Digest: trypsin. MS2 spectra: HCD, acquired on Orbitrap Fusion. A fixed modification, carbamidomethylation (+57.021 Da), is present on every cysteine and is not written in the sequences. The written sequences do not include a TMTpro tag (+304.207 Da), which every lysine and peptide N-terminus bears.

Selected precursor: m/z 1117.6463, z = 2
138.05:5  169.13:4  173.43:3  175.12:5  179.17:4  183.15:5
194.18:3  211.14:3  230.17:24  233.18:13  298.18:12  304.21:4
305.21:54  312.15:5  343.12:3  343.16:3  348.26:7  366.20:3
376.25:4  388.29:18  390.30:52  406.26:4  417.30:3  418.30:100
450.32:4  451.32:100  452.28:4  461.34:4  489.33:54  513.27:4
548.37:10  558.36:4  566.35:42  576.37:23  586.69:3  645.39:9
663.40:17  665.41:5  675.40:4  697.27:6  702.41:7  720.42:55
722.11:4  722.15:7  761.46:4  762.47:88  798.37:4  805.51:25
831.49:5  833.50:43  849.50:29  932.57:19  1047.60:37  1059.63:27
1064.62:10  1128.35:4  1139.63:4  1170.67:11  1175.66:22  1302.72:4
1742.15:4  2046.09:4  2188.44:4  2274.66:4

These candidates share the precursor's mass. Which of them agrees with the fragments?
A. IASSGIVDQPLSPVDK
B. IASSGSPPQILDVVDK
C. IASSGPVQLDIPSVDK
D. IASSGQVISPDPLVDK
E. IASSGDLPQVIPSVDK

Chosen: A (IASSGIVDQPLSPVDK). b and y ions matched in the spectrum: 16 for A, 8 for B, 9 for C, 8 for D and 9 for E.

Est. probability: 99%
Fragment ions: 451.32 (y1 +K) | 566.35 (y2 +D) | 665.41 (y3 +V) | 762.47 (y4 +P) | 849.50 (y5 +S) | 1059.63 (y7 +PL) | 1302.72 (y9 +DQ) | 418.30 (b1 +I) | 489.33 (b2 +A) | 576.37 (b3 +S) | 663.40 (b4 +S) | 720.42 (b5 +G) | 833.50 (b6 +I) | 932.57 (b7 +V) | 1047.60 (b8 +D) | 1175.66 (b9 +Q) | 831.49 (y5-H2O) | 1170.67 (y8-NH3) | 558.36 (b3-H2O) | 645.39 (b4-H2O) | 702.41 (b5-H2O) | 390.30 (a1) | 461.34 (a2) | 548.37 (a3) | 805.51 (a6) | 183.15 (internal PL-CO) | 211.14 (internal PL) | 298.18 (internal PLS) | 312.15 (internal PVD) | 343.16 (internal VDQ) | 305.21 (whole tag)